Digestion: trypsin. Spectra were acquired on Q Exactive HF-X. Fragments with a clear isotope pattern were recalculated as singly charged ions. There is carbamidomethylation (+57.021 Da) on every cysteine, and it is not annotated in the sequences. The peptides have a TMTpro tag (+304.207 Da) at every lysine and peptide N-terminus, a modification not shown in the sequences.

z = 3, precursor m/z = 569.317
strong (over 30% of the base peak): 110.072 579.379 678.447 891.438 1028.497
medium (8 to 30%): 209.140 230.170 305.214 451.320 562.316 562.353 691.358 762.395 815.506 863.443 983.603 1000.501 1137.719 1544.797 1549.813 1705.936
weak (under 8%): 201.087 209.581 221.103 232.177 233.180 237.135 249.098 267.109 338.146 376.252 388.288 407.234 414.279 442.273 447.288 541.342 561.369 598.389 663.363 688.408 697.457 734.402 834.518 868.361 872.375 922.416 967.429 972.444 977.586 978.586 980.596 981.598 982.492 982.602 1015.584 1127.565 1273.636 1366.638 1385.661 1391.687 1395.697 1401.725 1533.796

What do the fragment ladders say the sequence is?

The precursor at m/z 569.317, charge 3+, has a neutral mass of 1704.929 Da.

y ladder (C-terminus first), start = water + proton (19.018):
y1 451.320: +432.302 = K(+304.21)
y2 579.379: +128.059 = Q
y3 678.447: +99.068 = V
y4 815.506: +137.059 = H
y6 1015.584: +200.078 = a gap that fits A + E (order open)
Delta mass, final y ion to intact peptide (MH+): 690.35 = a stretch of undetermined residues

From a start of one proton (1.007), the b ions read from the N-terminal end:
b1 376.252: +375.245 = A with the terminal +304.21
b2 447.288: +71.036 = A
b3 562.316: +115.028 = D
b4 691.358: +129.042 = E
b5 762.395: +71.037 = A
b6 891.438: +129.043 = E
b7 1028.497: +137.059 = H
b8 1127.565: +99.068 = V
MH+ less water exceeds the last b ion by 560.36, corresponding to a gap that fits K(+304.21) + Q (order open)

With a calculated mass of 1704.929 Da, AADEAEHVQK is the matched peptide.

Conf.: very high
Interpreted peaks: imm. H at 110.072 | b6 at 891.438 | y2 at 579.379 | b7 at 1028.497 | y3 at 678.447 | y1 at 451.320 | b4 at 691.358 | b5 at 762.395 | b3 at 562.316 | y4 at 815.506 | y2-NH3 at 562.353 | parent at 1705.936 | a6 at 863.443 | a7 at 1000.501 | tag ion at 305.214 | internal-HV-CO at 209.140 | b1 at 376.252 | b8 at 1127.565 | internal-HV at 237.135 | y2-H2O at 561.369 | b2 at 447.288 | internal-EH at 267.109 | internal-EH-H2O at 249.098 | a5 at 734.402 | y6 at 1015.584 | internal-AEH at 338.146 | a4 at 663.363 | internal-EA at 201.087